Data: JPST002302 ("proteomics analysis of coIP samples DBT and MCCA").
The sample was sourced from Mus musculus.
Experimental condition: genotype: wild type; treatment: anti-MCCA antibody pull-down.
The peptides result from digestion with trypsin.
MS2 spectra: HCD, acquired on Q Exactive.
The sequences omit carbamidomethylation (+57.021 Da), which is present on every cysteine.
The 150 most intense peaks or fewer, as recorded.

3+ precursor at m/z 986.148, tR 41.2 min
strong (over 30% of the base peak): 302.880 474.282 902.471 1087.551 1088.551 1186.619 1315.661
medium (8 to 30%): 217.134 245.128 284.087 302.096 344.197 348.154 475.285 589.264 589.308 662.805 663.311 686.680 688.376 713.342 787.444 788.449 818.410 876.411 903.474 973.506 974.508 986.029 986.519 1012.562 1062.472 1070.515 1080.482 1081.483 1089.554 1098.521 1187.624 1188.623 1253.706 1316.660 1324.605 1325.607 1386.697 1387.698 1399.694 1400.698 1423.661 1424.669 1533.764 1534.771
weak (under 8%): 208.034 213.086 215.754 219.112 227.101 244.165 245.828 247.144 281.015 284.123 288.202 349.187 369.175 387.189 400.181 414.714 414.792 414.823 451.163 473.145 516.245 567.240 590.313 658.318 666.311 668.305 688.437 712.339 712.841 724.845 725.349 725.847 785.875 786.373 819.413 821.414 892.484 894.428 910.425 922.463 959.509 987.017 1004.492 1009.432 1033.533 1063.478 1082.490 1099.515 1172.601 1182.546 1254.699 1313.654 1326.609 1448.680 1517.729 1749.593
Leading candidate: EGDLSTKYDAPFVFAEVNADVVDWIR
Conf.: 99%
Other candidates: nothing close
Modifications: none | Formula: C135H198N32O43 | Matched intensity: 67% | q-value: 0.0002 | Protein match: Protein-glutamine gamma-glutamyltransferase 2 (Tgm2, P21981) | Order not shown by the fragments: E1-D3, L4-A10, P11-F12, I25-R26
Peaks accounted for:
1087.55 → y9
474.28 → y3
1088.55 → y9 13C
1315.66 → y11
1186.62 → y10
902.47 → y7
688.38 → y5
1080.48 → b10
973.51 → y8
1187.62 → y10 13C
1533.76 → y13
787.44 → y6
1386.70 → y12
1316.66 → y11 13C
589.31 → y4
1423.66 → b13
1424.67 → b13 13C
1387.70 → y12 13C
1324.61 → b12
903.47 → y7 13C
1081.48 → b10 13C
974.51 → y8 13C
1325.61 → b12 13C
348.15 → internal FAE
245.13 → internal PF
1089.55 → y9 13C2
662.81 → b12++
1188.62 → y10 13C2
302.10 → b3
1070.52 → y9-NH3
1534.77 → y13 13C
217.13 → internal PF-CO
1062.47 → b10-H2O
475.29 → y3 13C
788.45 → y6 13C
344.20 → internal PFV
663.31 → b12++ 13C
284.09 → b3-H2O
713.34 → b7-H2O
876.41 → b8-H2O
712.34 → b13++
590.31 → y4 13C
219.11 → internal FA
712.84 → b13++ 13C
1063.48 → b10-H2O 13C
247.14 → internal FV
785.88 → b14++
288.20 → y2
1082.49 → b10 13C2
1326.61 → b12 13C2
786.37 → b14++ 13C
284.12 → internal DAP
400.18 → internal VNAD